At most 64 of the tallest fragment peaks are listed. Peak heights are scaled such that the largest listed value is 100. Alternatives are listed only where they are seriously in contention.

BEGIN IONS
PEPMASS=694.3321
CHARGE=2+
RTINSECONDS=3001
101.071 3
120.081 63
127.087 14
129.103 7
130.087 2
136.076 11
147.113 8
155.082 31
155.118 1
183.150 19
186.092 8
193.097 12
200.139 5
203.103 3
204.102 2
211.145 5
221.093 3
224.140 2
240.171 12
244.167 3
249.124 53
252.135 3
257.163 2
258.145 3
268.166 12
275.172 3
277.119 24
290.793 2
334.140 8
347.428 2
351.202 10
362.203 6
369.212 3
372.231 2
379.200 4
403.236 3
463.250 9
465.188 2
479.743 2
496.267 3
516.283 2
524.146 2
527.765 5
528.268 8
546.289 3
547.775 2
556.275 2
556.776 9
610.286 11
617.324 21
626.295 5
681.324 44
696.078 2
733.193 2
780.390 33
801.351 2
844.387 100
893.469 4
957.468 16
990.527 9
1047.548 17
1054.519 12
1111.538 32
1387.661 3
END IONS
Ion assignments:
101.071	Imm-Q
120.081	Imm-F
127.087	int. GP-CO
129.103	y1-H2O
130.087	y1-NH3
136.076	Imm-Y
147.113	y1
155.082	int. GP
183.150	int. PI-CO
211.145	int. PI
249.124	a2
257.163	y2-H2O
258.145	y2-NH3
268.166	int. GPI
275.172	y2
277.119	b2
334.140	b3
362.203	y3
463.250	y4
527.765	y9^2
546.289	y5-CH4SO
556.275	y10^2
610.286	y5
617.324	y6-CH4SO
681.324	y6
780.390	y7-CH4SO
844.387	y7
893.469	y8-CH4SO
957.468	y8
990.527	y9-CH4SO
1047.548	y10-CH4SO
1054.519	y9
1111.538	y10
1387.661	parent
Shortlist: {"FEGPIYAM[Oxidation]TSQK": "firm"}
Chemical formula: C62H94N14O20S; Monoisotopic mass: 1386.6490 Da; Share of listed intensity explained: 83%; Bond coverage: 10 of 11; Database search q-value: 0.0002; Source protein: GH14048p (anon-WO0140519.212, Q9VE97); Neutral mass: 1386.650 Da; Order not shown by the fragments: F1-E2

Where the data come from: The sample was taken from Drosophila melanogaster. Sample conditions: strain: w1118; material: sperm from seminal vesicles; time: 7 days old; medium: cornmeal medium. Peptides were produced with trypsin as the protease. Mass spectrometer: Q Exactive.